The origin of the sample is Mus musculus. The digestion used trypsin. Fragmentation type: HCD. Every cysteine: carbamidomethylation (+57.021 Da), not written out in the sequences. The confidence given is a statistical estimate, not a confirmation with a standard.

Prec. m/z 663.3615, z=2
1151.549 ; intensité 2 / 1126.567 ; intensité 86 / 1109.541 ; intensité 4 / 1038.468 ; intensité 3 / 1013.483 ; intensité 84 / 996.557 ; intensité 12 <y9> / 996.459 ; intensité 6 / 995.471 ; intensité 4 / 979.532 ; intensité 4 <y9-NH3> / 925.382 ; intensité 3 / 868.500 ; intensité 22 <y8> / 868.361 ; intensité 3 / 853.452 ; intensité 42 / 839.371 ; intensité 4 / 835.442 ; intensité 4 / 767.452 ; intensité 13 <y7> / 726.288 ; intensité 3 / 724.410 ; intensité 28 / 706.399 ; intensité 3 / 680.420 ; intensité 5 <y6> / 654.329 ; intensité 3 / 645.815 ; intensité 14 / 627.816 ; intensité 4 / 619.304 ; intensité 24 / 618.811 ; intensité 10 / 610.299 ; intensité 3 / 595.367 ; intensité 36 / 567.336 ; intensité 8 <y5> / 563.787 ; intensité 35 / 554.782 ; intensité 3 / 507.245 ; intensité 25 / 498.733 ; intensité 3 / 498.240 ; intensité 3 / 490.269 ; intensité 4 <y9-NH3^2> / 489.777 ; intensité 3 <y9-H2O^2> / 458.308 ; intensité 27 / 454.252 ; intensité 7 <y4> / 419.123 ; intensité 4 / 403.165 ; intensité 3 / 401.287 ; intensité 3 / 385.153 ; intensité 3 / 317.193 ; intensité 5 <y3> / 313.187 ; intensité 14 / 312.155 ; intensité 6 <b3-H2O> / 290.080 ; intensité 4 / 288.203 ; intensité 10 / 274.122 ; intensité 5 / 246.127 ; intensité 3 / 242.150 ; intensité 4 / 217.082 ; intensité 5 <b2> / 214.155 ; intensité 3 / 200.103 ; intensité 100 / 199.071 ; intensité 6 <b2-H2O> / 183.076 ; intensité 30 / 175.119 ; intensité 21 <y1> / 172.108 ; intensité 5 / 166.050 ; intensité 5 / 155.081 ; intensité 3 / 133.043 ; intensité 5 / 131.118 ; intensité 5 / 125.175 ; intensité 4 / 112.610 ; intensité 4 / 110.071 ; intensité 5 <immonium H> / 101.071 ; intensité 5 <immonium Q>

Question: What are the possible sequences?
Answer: ESLQTSLLHAAR
Confidence: 0.99

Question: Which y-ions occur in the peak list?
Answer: y1, y3, y4, y5, y6, y7, y8 and y9.

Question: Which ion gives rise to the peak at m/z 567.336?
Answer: m/z 567.336 is due to y5, that is, the last 5 residues (LHAAR), charge 1+.

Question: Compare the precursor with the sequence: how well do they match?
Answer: The computed m/z is 663.3622; the error is therefore -1.1 ppm.

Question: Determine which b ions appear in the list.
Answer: b2.